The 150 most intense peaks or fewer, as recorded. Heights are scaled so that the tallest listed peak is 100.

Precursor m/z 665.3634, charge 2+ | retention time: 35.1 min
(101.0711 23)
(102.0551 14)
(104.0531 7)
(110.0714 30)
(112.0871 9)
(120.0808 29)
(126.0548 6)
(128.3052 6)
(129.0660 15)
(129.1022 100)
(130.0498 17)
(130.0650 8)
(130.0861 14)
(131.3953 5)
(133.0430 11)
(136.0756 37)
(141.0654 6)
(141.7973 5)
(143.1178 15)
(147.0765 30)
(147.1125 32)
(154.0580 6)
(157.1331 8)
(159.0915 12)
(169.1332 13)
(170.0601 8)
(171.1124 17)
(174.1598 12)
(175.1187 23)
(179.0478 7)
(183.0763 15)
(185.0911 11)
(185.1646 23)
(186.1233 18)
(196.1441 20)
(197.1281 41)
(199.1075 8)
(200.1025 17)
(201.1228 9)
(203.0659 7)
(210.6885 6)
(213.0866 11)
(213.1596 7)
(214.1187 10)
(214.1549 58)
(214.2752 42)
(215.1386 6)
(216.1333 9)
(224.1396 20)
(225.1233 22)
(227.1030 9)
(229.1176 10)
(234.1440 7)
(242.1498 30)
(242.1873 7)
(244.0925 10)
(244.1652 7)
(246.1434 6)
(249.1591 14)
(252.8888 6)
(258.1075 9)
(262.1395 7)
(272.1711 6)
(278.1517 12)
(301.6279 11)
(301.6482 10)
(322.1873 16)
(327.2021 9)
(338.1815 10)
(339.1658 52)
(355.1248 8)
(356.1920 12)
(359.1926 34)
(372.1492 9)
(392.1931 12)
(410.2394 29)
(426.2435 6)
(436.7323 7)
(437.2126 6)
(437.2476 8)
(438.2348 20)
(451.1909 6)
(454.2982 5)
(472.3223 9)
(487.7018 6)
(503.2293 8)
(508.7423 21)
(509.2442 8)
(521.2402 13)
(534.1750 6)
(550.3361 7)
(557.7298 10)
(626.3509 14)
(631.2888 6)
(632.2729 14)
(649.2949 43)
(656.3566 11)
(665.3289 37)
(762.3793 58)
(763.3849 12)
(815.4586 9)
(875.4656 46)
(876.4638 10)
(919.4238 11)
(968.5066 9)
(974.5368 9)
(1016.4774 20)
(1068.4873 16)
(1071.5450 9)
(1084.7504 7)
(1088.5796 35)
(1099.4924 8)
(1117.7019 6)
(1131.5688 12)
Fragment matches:
ion	m/z
y1 +K	147.1125
y2 +M	278.1517
y3 +N	392.1931
y4 +E	521.2402
y5 +Q	649.2949
y6 +I	762.3793
y7 +L	875.4656
y7 2+	438.2348
y8 +V	974.5368
y9 +N	1088.5796
b2 +QL	242.1498
b3 +N	356.1920
y1-H2O	129.1022
y1-NH3	130.0861
y4-H2O	503.2293
y5-H2O	631.2888
y5-NH3	632.2729
y9-NH3	1071.5450
b2-H2O	224.1396
b2-NH3	225.1233
b3-H2O	338.1815
b3-NH3	339.1658
b4-H2O	437.2476
b5-H2O	550.3361
a1	101.0711
a2	214.1549
parent-H2O 2+	656.3566
internal LNV	327.2021
internal QEN	372.1492
internal VLIQ	454.2982
immonium E	102.0551
immonium M	104.0531
y6 iso1	763.3849
y7 iso1	876.4638
Rank 1: QLNVLIQENMK (confident)
Chemical formula: C57H100N16O18S
Monoisotopic mass: 1328.7122 Da
Precursor mass error: +0.0 ppm
Bonds covered: 9 of 10
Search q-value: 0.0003
Precursor neutral mass: 1328.712 Da
Order taken from the database: Q1-L2

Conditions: Material from Xenopus laevis was analysed. Digestion enzyme: trypsin. The measurements used Q Exactive HF-X as the mass spectrometer and HCD for fragmentation.